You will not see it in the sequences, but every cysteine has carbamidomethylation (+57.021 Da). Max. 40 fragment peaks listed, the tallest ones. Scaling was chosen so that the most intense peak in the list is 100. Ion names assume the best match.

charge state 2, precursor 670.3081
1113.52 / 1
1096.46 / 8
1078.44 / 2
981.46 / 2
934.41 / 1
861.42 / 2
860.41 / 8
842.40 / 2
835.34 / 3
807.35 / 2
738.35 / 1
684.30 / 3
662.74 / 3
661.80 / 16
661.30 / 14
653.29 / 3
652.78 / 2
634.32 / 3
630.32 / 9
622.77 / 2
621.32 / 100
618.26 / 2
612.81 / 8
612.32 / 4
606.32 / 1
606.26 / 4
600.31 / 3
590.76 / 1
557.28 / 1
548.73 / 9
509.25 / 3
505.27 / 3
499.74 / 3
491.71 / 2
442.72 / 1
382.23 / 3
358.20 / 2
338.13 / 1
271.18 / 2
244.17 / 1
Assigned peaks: 244.17: y_2 +PK | 505.27: y_4 +FN | 634.32: y_5 +E | 860.41: y_7 +PE | 835.34: b_6 | 491.71: b_7 2+ +F | 1096.46: b_8 +N | 548.73: b_8 2+ | 842.40: y_7-H2O | 382.23: b_3-H3PO4 | 442.72: b_7-H3PO4 2+ | 1078.44: b_8-H2O | 499.74: b_8-H3PO4 2+ | 807.35: a_6 | 621.32: precursor-H3PO4 2+ | 661.30: precursor-H2O 2+ | 661.80: precursor-NH3 2+
Suggested sequence: RRS(ph)PEEFNPK - 0.99
Molecular formula: C54H87N18O20P
Explained intensity: 74%
Cleavages seen: 5 of 9
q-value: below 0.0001
From protein: TBC1 domain family member 9 (TBC1D9, Q6ZT07)
Location: 469-478
Taxon: Homo sapiens

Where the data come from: The sample originates from Homo sapiens. Enzymatic digestion was performed using trypsin. Spectrometer: autoflex.